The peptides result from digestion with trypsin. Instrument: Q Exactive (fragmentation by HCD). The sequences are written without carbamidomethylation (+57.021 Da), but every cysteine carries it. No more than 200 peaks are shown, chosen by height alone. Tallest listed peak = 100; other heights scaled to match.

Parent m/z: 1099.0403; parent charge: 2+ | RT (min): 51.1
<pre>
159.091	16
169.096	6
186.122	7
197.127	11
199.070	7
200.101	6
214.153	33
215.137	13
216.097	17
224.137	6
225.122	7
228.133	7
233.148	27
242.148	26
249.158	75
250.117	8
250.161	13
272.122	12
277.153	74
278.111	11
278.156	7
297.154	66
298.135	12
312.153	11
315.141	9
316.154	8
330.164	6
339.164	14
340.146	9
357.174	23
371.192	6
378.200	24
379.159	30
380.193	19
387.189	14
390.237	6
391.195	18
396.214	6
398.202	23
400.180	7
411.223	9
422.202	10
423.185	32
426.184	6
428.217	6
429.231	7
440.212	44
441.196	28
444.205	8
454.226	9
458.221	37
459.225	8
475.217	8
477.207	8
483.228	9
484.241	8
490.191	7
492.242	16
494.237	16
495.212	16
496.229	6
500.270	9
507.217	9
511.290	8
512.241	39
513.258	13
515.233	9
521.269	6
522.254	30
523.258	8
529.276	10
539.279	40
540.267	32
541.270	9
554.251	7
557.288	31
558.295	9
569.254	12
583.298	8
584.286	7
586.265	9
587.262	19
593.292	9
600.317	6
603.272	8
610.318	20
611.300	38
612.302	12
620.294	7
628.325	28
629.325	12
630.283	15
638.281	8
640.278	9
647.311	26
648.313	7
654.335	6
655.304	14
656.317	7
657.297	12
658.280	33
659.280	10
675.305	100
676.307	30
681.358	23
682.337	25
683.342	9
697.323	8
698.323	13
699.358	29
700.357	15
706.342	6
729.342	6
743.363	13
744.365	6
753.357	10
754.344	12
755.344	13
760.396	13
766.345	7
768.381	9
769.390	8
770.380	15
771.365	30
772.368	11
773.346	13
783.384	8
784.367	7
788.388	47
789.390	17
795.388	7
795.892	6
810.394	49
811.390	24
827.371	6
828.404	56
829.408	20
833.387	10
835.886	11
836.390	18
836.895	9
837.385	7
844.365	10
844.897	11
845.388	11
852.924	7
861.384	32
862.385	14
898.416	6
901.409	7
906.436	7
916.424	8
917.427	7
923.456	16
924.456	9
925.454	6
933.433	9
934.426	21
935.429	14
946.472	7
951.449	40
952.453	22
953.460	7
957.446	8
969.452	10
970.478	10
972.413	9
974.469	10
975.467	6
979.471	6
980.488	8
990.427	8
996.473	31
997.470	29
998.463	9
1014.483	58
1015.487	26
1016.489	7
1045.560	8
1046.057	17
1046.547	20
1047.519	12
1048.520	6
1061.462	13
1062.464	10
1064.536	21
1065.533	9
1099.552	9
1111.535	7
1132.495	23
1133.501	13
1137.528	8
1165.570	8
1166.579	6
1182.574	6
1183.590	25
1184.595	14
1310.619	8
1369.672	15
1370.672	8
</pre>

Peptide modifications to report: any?
The answer is no.

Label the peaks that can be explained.
233.148 → y2 +LT
396.214 → y3 +Y
1183.590 → y10
1369.672 → y11 +W
242.148 → b2 +QI
357.174 → b3 +D
458.221 → b4 +T
557.288 → b5 +V
628.325 → b6 +A
699.358 → b7 +A
828.404 → b8 +E
1014.483 → b9 +W
1111.535 → b10 +P
1182.574 → b11 +A
1310.619 → b12 +Q
215.137 → y2-H2O
378.200 → y3-H2O
768.381 → y6-H2O
1165.570 → y10-H2O
224.137 → b2-H2O
225.122 → b2-NH3
339.164 → b3-H2O
340.146 → b3-NH3
440.212 → b4-H2O
441.196 → b4-NH3
539.279 → b5-H2O
540.267 → b5-NH3
610.318 → b6-H2O
611.300 → b6-NH3
681.358 → b7-H2O
682.337 → b7-NH3
810.394 → b8-H2O
996.473 → b9-H2O
214.153 → a2
272.122 → internal-AAE
297.154 → internal-PAQ
312.153 → internal-IDT-H2O
330.164 → internal-IDT
371.192 → internal-VAAE
379.159 → internal-TNY
390.237 → internal-LYL
391.195 → internal-NYL
398.202 → internal-PAQT
429.231 → internal-IDTV
483.228 → internal-WPAQ
492.242 → internal-TNYL
507.217 → internal-QTNY
512.241 → internal-PAQTN
675.305 → internal-PAQTNY
159.091 → imm(W)
459.225 → b4 iso1
541.270 → b5-NH3 iso1
558.295 → b5 iso1
612.302 → b6-NH3 iso1
629.325 → b6 iso1
676.307 → internal-PAQTNY iso1
683.342 → b7-NH3 iso1
700.357 → b7 iso1
769.390 → y6-H2O iso1
811.390 → b8-H2O iso1
829.408 → b8 iso1
997.470 → b9-H2O iso1
1015.487 → b9 iso1
1016.489 → b9 iso2
1166.579 → y10-H2O iso1
1184.595 → y10 iso1
1370.672 → y11 iso1

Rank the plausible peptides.
1. QIDTVAAEWPAQTNYLYLT 0.99